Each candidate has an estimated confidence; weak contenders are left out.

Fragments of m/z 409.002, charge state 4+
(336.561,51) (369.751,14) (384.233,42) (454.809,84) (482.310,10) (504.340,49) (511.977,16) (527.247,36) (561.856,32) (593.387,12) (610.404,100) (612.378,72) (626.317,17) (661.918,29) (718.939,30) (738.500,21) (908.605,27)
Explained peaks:
610.404 → y_5+
738.500 → y_6+
369.751 → y_6++
908.605 → y_8+
454.809 → y_8++
504.340 → y_9++
336.561 → y_9+++
561.856 → y_10++
612.378 → y_11++
661.918 → y_12++
718.939 → y_13++
511.977 → y_14+++
384.233 → y_14++++
626.317 → b_6+
593.387 → y_5-NH3+
527.247 → internal PNVTD
Candidate: VPNVTDVGLKPRPIK
Match confidence: firm, 99%
Mods: none
Molecular formula: C74H129N21O20
Calculated monoisotopic mass: 1631.9723 Da
Matched intensity: 98%
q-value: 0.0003
Observed mass: 1631.979 Da

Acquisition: Taxonomy: Arabidopsis thaliana. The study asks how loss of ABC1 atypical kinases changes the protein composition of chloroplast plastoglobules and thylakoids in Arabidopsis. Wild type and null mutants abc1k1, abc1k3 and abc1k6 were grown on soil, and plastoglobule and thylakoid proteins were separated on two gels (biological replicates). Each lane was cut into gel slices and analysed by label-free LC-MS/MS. For digestion, trypsin was used. Data were collected on Q Exactive.